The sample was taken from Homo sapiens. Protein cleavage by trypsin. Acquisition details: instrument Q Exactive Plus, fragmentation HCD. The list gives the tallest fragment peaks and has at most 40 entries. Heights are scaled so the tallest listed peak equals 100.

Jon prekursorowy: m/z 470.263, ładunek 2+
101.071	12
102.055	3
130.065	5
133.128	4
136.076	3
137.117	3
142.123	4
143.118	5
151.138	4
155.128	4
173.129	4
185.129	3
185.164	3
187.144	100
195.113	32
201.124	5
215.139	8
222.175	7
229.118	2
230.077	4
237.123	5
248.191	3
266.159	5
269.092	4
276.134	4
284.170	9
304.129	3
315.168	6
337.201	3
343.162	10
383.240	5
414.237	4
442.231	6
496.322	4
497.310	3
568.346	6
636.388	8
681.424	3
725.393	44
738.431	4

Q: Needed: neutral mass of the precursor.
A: With 1.00728 as the proton mass, (m/z − 1.00728) × 2 = 938.511 Da.

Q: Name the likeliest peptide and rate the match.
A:
1. TIGGDLVEK[+8.0142] - firm

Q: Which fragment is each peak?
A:
imm. E 102.055
y1-H2O+ 137.117
y1+ 155.128
a2+ 187.144
int DL-CO 201.124
b2+ 215.139
int DL 229.118
int GGD 230.077
y2-H2O+ 266.159
y2+ 284.170
int IGGD 343.162
y3+ 383.240
y4+ 496.322
y7+ 725.393